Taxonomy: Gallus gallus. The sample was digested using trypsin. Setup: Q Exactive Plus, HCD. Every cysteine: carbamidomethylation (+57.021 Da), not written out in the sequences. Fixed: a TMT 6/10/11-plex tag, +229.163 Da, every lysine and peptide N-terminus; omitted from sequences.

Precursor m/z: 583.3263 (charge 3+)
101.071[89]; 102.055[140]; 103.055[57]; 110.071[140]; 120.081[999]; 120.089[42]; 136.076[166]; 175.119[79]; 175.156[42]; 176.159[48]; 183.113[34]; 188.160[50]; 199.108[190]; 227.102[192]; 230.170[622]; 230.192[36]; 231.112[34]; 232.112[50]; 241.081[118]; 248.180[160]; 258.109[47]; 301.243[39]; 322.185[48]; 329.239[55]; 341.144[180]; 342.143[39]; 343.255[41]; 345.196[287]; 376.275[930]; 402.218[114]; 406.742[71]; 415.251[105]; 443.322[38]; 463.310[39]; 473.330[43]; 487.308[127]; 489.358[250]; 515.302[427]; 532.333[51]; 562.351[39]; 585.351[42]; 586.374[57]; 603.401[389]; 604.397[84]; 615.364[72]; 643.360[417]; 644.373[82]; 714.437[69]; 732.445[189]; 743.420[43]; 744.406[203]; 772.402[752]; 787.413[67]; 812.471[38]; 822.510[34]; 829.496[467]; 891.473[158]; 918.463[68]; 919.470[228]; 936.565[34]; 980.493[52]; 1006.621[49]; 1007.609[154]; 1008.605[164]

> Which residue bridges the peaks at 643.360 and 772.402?
Peak-to-peak difference 129.042; matches glutamate (E), residue mass 129.043.

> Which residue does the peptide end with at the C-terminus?
Lysine, symbol K.

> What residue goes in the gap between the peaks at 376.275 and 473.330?
The observed gap, 97.055, agrees with the residue mass of proline (P), 97.053.

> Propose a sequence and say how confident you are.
{"VDAQEENFLPK": 0.95}

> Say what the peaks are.
120.081 imm(F)
376.275 y1
772.402 b5
230.170 tag ion
515.302 b3
643.360 b4
744.406 a5
102.055 imm(E)
487.308 a3
101.071 imm(Q)
615.364 a4
329.239 b1
473.330 y2
301.243 a1

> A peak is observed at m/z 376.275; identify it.
m/z 376.275 is y1: the last residue (K), charge 1+.

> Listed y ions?
y1 and y2.

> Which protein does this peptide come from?
Sulfatase 2 (SULF2, A0A8V0ZYN4), residues 428 to 438.